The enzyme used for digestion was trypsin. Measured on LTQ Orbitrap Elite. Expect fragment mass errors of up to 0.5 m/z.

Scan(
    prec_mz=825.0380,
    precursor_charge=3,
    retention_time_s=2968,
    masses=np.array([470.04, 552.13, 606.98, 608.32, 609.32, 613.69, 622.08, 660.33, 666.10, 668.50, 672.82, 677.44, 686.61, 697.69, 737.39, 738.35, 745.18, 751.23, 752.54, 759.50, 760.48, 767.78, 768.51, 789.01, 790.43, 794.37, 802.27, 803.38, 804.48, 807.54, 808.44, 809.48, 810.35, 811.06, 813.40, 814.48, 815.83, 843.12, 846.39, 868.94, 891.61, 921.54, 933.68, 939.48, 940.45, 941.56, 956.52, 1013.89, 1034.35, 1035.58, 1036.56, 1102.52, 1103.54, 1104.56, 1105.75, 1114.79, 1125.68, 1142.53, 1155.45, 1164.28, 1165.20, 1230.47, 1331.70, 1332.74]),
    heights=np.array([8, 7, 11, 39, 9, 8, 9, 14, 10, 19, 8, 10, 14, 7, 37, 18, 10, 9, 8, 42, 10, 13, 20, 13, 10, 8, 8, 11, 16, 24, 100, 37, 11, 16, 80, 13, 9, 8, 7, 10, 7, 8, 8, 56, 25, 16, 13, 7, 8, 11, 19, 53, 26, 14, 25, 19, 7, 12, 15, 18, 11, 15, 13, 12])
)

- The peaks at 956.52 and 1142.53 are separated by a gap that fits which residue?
  Gap 186.01: tryptophan (W), residue mass 186.08.

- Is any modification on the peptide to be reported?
  Yes. Present: carbamidomethylation on C16.

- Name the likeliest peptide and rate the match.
  1. QKEEAEQLWTQYMAEC[Carbamidomethyl]SDVK, almost certain

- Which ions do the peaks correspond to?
  m/z 606.98: y10-H2O^2+
m/z 608.32: y5
m/z 609.32: y5 M+1
m/z 677.44: b11-H2O^2+
m/z 686.61: b11^2+
m/z 737.39: y6
m/z 738.35: y6 M+1
m/z 759.50: y12^2+
m/z 767.78: b12^2+
m/z 790.43: y7-H2O
m/z 808.44: y7
m/z 809.48: y7 M+1
m/z 815.83: y13^2+
m/z 868.94: b14^2+
m/z 921.54: y8-H2O
m/z 933.68: b15^2+
m/z 939.48: y8
m/z 940.45: y8 M+1
m/z 956.52: b8
m/z 1102.52: y9
m/z 1103.54: y9 M+1
m/z 1105.75: b18-H2O^2+
m/z 1114.79: b18^2+
m/z 1125.68: b9-NH3
m/z 1142.53: b9
m/z 1164.28: b19^2+ or y19-H2O^2+
m/z 1230.47: y10
m/z 1331.70: y11
m/z 1332.74: y11 M+1

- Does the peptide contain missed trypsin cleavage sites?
  No cut occurred after K2, so the count is 1.